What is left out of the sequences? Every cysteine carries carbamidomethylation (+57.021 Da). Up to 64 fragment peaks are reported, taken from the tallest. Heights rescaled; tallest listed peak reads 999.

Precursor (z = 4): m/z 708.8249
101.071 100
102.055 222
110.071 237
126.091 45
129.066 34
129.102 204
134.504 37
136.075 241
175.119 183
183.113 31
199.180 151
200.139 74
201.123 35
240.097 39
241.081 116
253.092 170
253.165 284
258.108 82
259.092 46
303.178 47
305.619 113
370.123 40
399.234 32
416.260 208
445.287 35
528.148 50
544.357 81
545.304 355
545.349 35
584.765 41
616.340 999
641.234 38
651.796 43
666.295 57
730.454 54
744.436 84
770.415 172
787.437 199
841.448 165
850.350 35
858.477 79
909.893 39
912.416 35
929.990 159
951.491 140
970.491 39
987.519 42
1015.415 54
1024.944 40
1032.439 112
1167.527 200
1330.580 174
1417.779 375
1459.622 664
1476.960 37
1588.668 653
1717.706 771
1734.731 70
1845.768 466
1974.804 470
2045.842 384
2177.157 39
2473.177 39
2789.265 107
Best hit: HDCDLLREQYEEEQEAK(+43.01)AELQR
Match probability: 90%
Modified residues: carbamylation on K17; Molecular formula: C116H182N36O45S; Share of listed intensity explained: 74%; Observed mass: 2831.270 Da
Ions assigned: y1 = 175.119 | y2 = 303.178 | y3 = 416.260 | y4 = 545.304 | y5 = 616.340 | y6 = 787.437 | y7 = 858.477 | y8 = 987.519 | b2 = 253.092 | b4 = 528.148 | b5 = 641.234 | b9 = 1167.527 | b10 = 1330.580 | b11 = 1459.622 | b12 = 1588.668 | b13 = 1717.706 | b14 = 1845.768 | b15 = 1974.804 | b16 = 2045.842 | y3-NH3 = 399.234 | y6-NH3 = 770.415 | y7-NH3 = 841.448 | y8-NH3 = 970.491 | b13-H2O^2+ = 850.350 | internal-EQ-H2O = 240.097 | internal-EE-H2O = 241.081 | internal-EQ = 258.108 | internal-EE = 259.092 | immonium Q = 101.071 | immonium E = 102.055 | immonium H = 110.071 | immonium Y = 136.075

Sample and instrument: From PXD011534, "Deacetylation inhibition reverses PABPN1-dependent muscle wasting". The biological source of the sample is Mus musculus. The study asks how reduced PABPN1 levels cause muscle wasting by comparing proteome and acetylome of mouse muscles expressing shRNA against PABPN1 with control muscles. Acetylated peptides were enriched with anti-acetyl-lysine beads and analysed alongside total proteomes. Sample details: genotype: PABPN1 knockdown (shRNA); extract: acetyl-lysine peptide enrichment. Enzymatic digestion was performed using trypsin. Data were collected on Q Exactive.